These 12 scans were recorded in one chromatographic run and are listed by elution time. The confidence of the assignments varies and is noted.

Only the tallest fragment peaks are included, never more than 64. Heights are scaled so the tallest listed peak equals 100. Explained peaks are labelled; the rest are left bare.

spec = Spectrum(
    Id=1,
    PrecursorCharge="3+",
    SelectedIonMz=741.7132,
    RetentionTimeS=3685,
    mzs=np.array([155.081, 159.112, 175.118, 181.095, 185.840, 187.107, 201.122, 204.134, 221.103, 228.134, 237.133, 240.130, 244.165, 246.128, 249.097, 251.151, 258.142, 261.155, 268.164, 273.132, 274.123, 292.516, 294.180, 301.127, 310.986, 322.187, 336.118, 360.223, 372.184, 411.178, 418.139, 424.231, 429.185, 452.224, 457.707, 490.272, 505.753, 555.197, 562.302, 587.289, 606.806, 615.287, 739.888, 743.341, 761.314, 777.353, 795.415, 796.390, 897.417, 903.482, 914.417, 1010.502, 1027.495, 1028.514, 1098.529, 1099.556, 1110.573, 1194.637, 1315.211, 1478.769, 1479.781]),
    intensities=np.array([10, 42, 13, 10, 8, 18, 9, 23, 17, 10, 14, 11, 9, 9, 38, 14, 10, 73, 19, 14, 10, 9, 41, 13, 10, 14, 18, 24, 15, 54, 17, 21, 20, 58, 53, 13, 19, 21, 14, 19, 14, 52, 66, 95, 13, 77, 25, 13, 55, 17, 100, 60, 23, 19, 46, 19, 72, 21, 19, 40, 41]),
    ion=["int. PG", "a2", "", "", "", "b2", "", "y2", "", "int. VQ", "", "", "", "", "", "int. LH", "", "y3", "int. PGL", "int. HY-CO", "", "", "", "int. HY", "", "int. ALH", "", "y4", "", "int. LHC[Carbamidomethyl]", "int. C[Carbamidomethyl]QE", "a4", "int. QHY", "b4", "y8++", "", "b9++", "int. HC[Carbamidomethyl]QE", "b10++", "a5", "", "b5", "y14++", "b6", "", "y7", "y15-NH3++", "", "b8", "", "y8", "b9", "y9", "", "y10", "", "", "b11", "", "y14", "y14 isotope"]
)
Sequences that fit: {"SVQHYQPGLLALHC[Carbamidomethyl]QEVGGK at M+2": "99%"}
Mods: carbamidomethylation on C14
Share of listed intensity explained: 74%
Bond coverage: 13 of 19
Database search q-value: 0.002

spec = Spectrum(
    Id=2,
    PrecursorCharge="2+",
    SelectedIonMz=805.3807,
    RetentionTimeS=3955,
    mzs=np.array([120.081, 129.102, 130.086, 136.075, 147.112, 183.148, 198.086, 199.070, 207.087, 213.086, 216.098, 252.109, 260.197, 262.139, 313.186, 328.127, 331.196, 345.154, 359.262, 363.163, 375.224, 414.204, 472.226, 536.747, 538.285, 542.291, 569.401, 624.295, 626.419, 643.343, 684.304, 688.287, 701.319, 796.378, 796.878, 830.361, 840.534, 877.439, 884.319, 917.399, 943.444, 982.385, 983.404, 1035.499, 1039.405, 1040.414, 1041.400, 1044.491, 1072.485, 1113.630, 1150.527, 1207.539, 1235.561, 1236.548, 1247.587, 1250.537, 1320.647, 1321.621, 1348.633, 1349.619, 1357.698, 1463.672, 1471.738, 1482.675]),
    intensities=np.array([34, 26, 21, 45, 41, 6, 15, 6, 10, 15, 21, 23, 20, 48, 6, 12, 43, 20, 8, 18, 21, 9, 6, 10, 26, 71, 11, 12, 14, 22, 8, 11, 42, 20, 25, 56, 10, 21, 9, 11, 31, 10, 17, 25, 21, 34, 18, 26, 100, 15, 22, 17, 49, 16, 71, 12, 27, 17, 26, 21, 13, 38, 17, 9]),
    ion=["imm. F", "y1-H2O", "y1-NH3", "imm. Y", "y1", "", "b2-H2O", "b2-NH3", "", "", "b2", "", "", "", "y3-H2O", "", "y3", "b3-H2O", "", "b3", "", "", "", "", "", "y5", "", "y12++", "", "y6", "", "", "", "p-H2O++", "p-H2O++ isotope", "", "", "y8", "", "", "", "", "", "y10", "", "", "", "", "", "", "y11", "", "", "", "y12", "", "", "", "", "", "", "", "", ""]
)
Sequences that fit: {"QSFPDGTAYTPNPSK": "99%"}
Mods: none
Share of listed intensity explained: 39%
Bond coverage: 9 of 14
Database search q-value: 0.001
Likely co-fragmented peptide: RQETADELEYLDK (2+), giving y2 262.14, y3 375.22, y4 538.29, b6 701.32, b7 830.36, b8 943.44, b9 1072.49, b11 1348.63

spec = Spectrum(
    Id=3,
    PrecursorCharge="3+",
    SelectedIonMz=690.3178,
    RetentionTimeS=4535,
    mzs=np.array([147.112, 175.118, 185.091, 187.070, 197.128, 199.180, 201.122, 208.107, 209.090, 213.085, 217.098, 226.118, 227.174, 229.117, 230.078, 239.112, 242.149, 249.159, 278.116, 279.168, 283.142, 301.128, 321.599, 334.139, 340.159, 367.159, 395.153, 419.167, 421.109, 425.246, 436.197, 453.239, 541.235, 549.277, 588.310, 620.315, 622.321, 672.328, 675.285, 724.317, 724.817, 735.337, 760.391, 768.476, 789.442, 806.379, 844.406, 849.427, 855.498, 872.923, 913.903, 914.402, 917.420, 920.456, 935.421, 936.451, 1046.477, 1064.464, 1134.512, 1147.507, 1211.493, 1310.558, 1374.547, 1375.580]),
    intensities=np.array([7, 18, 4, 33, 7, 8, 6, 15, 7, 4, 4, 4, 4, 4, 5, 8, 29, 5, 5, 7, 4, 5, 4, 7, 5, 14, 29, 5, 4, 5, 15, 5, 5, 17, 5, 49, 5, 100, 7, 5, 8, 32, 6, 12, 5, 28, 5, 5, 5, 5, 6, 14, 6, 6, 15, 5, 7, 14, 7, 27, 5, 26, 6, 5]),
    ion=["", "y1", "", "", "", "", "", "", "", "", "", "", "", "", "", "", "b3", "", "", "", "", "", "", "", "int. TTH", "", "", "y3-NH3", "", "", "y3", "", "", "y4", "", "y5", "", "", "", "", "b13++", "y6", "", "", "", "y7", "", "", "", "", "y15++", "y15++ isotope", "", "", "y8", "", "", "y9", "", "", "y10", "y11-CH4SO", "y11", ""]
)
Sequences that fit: {"GAILTTHYM[Oxidation]EEADALC[Carbamidomethyl]TR at M+1": "99%"}
Mods: oxidation on M9 and carbamidomethylation on C16
Share of listed intensity explained: 39%
Bond coverage: 11 of 17
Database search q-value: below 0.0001

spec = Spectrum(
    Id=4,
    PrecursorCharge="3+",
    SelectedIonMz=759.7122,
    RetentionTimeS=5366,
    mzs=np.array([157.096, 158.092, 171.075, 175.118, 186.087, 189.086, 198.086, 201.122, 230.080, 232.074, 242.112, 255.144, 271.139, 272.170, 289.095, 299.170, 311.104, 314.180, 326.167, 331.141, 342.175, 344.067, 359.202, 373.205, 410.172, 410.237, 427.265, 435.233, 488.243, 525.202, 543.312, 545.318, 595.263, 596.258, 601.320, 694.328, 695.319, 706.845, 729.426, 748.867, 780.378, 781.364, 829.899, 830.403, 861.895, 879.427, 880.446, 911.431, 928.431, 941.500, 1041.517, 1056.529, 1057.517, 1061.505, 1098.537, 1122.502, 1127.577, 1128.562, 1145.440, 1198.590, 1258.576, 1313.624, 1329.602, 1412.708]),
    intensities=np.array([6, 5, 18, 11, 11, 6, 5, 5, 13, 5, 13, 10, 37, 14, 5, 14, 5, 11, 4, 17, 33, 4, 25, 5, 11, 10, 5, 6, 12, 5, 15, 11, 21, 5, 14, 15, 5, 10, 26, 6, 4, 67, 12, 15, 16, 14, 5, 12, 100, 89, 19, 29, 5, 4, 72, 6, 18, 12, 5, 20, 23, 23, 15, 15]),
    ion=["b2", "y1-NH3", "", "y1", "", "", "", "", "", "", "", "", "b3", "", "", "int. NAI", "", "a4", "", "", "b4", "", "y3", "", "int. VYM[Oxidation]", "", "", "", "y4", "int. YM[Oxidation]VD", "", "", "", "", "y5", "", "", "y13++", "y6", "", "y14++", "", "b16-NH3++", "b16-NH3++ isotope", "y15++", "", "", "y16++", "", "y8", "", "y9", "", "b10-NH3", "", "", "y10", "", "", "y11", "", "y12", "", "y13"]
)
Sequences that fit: {"GVNAIVYM[Oxidation]VDAADPDKIEPSR at M+1": "95%"}
Mods: oxidation on M8
Share of listed intensity explained: 45%
Bond coverage: 17 of 20
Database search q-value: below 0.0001

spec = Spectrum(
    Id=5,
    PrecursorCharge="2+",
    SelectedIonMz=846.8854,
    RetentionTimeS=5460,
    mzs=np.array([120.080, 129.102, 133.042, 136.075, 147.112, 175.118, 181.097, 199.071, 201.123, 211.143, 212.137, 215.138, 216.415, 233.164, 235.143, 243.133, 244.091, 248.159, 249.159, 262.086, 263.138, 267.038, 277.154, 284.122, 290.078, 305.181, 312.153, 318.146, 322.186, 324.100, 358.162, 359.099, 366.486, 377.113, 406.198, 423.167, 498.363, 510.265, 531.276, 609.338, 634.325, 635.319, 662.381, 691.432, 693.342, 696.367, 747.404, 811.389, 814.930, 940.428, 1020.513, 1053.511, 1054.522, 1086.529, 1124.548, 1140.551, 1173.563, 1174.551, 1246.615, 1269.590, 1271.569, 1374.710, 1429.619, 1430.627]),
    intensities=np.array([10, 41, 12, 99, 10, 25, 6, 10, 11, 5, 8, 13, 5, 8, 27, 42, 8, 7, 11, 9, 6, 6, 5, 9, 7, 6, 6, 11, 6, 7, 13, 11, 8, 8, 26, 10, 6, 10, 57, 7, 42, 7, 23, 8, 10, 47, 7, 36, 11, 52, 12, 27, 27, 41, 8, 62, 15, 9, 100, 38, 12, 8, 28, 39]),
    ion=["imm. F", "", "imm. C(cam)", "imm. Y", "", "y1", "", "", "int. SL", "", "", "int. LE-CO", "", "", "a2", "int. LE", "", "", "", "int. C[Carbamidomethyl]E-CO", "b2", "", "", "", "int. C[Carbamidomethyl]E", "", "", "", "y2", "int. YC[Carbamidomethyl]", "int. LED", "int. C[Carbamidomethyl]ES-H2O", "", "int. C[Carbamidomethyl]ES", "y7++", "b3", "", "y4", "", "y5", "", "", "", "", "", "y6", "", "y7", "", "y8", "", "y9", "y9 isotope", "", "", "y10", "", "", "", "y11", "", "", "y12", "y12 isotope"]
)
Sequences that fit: {"VYC[Carbamidomethyl]ESLEDSVSTFR at M+1": "99%"}
Mods: carbamidomethylation on C3
Share of listed intensity explained: 57%
Bond coverage: 11 of 13
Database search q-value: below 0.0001

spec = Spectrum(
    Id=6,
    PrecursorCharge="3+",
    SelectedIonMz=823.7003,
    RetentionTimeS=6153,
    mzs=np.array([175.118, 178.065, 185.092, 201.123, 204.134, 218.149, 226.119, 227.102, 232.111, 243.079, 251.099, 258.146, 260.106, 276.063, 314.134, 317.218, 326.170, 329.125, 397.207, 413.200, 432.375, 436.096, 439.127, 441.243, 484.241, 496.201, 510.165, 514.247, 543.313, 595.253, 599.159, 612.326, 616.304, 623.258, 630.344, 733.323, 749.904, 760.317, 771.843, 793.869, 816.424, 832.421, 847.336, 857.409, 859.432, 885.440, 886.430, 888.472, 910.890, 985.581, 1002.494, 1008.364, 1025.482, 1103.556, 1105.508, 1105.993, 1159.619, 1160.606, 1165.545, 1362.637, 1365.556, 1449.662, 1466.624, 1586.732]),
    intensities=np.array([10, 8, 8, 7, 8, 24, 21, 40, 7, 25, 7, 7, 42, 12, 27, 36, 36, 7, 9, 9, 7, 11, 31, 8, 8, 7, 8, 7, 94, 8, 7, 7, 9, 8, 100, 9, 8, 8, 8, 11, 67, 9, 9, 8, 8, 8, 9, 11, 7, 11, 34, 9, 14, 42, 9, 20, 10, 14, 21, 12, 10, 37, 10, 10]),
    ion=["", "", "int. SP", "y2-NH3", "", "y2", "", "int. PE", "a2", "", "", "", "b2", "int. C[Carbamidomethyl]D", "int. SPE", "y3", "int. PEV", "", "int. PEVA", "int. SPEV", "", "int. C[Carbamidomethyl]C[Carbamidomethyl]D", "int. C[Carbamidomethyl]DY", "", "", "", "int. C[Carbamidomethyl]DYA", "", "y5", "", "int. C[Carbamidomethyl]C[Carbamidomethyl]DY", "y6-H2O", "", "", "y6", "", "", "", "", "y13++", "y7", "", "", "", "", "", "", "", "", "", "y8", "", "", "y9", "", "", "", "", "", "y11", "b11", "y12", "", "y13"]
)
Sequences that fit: {"VC[Carbamidomethyl]C[Carbamidomethyl]DYALHSC[Carbamidomethyl]VTWWSPEVAK at M+1": "99%"}
Mods: carbamidomethylation on C2, carbamidomethylation on C3 and carbamidomethylation on C10
Share of listed intensity explained: 66%
Bond coverage: 11 of 19
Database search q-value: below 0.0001

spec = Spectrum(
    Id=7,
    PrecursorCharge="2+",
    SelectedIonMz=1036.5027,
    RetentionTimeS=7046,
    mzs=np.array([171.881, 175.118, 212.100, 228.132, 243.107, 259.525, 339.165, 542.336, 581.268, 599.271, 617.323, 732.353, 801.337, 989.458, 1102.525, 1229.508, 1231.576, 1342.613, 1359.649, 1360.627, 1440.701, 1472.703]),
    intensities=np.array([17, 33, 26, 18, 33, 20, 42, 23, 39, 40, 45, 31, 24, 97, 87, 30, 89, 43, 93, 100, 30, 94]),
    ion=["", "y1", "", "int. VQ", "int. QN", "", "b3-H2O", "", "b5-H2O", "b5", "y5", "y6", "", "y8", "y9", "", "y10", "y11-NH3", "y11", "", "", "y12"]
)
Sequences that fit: {"EVQNQIQELQEDLEAER at M+1": "99%"}
Mods: none
Share of listed intensity explained: 74%
Bond coverage: 8 of 16
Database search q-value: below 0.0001

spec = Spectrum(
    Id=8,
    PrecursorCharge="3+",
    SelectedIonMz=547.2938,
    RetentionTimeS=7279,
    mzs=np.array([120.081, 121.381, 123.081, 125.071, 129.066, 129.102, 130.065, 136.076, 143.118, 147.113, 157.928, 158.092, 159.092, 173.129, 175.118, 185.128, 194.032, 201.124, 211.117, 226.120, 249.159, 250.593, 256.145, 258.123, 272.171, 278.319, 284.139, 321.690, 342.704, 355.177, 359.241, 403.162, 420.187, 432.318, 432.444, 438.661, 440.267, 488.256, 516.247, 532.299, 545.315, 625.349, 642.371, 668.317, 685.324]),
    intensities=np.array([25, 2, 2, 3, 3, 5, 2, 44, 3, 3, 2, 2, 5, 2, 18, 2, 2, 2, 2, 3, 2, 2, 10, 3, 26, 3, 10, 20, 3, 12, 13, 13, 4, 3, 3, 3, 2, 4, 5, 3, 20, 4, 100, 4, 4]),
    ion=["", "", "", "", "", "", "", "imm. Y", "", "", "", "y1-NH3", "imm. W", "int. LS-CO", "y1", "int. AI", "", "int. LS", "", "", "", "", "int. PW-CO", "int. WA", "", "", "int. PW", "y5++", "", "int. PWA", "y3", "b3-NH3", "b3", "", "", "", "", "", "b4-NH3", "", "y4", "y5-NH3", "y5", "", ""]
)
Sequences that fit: {"QQYLSTYLPWAIR at M+1": "90%"}
Mods: none
Share of listed intensity explained: 71%
Bond coverage: 5 of 12
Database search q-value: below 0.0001

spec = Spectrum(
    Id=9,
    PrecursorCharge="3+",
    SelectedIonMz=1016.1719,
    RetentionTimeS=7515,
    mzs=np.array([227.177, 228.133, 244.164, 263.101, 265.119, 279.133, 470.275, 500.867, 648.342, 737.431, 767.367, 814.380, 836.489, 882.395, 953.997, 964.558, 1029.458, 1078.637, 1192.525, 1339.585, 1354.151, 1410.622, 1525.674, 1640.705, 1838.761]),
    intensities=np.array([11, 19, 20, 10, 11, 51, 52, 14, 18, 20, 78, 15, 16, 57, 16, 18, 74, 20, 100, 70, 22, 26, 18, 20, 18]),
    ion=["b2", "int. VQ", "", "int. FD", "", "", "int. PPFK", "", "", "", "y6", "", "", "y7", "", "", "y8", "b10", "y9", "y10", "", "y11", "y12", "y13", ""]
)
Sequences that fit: {"ILN[Deamidated]PPFKPAVVQTDDAFYFDQEFTSR": "45%", "ILNPPFKPAVVQTDDAFYFDQEFTSR at M+1": "40%"}
A deamidated peptide is hard to tell from a heavier isotope of the unmodified one.

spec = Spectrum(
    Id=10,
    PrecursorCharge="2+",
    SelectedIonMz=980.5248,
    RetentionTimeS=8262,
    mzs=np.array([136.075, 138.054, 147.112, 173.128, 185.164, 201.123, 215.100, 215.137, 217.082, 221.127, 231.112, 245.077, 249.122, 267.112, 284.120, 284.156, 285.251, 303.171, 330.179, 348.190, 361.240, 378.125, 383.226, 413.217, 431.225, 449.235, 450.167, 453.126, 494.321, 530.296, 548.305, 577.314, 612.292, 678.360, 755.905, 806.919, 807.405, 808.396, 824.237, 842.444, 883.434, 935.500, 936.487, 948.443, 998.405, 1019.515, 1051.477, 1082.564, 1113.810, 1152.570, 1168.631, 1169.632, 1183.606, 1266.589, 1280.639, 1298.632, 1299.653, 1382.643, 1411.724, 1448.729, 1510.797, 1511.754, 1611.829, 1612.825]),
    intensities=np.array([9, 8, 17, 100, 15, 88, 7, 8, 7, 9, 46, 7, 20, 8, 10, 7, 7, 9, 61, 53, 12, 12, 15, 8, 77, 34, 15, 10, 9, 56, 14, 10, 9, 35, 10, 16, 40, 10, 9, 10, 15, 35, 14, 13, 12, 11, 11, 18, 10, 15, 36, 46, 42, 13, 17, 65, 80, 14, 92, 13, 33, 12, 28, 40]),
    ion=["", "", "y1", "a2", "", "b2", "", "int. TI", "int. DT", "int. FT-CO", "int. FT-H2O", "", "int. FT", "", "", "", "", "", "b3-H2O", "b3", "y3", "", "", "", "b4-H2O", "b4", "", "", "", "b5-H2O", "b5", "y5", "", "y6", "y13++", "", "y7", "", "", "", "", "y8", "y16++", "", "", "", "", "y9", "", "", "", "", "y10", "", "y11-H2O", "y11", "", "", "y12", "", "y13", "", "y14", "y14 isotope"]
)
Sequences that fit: {"SLFTVLDTFKETTDTIK at M+1": "99%"}
Mods: none
Share of listed intensity explained: 68%
Bond coverage: 14 of 16
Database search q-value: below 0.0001

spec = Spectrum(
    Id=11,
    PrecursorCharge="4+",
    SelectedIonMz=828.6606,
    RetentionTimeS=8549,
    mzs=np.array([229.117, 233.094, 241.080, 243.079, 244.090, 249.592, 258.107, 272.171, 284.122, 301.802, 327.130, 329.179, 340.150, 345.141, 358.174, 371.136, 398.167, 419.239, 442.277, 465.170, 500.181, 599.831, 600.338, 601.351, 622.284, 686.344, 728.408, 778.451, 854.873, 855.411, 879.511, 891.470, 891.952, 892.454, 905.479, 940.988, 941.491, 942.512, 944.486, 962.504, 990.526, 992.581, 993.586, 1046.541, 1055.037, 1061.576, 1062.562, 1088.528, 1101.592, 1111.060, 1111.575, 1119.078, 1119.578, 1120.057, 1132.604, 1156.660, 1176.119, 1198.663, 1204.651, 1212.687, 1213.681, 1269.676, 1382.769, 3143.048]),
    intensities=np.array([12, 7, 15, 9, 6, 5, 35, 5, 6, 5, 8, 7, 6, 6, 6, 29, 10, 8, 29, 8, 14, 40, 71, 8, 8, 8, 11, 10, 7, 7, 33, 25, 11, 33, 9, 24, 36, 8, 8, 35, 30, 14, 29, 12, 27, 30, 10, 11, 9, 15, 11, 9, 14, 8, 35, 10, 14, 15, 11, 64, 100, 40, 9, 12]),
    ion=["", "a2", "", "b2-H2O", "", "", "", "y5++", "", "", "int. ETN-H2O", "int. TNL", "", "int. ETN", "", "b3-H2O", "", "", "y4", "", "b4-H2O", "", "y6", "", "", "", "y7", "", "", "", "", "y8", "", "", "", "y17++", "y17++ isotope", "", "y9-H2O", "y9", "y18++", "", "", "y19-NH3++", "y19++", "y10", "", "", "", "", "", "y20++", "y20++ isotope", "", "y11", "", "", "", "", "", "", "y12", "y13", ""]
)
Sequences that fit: {"EMQEVETNLQEVVFDHLHAVAYQGTPLGR at M+1": "90%"}
Mods: none
Share of listed intensity explained: 45%
Bond coverage: 14 of 28
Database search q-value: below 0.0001

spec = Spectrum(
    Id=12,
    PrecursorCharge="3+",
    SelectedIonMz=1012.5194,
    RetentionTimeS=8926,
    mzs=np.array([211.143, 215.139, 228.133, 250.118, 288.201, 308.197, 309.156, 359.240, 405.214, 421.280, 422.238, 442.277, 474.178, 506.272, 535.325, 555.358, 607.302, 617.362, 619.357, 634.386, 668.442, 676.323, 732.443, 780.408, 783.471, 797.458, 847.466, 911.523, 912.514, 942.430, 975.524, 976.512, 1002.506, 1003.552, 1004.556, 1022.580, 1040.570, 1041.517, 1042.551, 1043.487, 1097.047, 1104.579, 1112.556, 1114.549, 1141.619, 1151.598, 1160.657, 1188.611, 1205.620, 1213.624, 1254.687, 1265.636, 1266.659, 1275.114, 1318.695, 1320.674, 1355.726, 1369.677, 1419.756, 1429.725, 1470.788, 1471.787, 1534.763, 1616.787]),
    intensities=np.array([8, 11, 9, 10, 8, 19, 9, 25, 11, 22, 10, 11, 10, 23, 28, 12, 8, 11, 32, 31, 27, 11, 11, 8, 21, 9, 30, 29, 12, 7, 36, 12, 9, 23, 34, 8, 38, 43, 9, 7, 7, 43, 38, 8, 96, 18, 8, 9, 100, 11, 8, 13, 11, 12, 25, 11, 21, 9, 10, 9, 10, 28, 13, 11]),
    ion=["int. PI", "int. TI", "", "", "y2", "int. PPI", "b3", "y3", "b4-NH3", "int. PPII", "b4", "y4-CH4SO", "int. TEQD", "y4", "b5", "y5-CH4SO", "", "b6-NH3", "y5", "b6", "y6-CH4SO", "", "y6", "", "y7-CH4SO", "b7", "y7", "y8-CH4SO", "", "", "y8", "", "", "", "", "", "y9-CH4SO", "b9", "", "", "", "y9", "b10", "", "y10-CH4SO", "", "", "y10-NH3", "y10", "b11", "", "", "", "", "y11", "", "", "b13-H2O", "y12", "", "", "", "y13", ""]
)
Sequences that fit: {"NPPIIVYDEATSSLDTITEQDILM[Oxidation]ALR at M+1": "99%"}
Mods: oxidation on M24
Share of listed intensity explained: 72%
Bond coverage: 20 of 26
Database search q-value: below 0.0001

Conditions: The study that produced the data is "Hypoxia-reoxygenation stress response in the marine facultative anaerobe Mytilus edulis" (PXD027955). This sample is of Mytilus edulis origin. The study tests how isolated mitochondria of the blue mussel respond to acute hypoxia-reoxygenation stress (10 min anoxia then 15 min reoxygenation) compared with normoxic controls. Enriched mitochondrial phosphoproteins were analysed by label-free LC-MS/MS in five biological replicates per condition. Conditions of this sample: material: digestive gland mitochondria; extract: phosphoprotein enrichment; treatment: normoxic control. Cleavage enzyme: trypsin. Run on Q Exactive.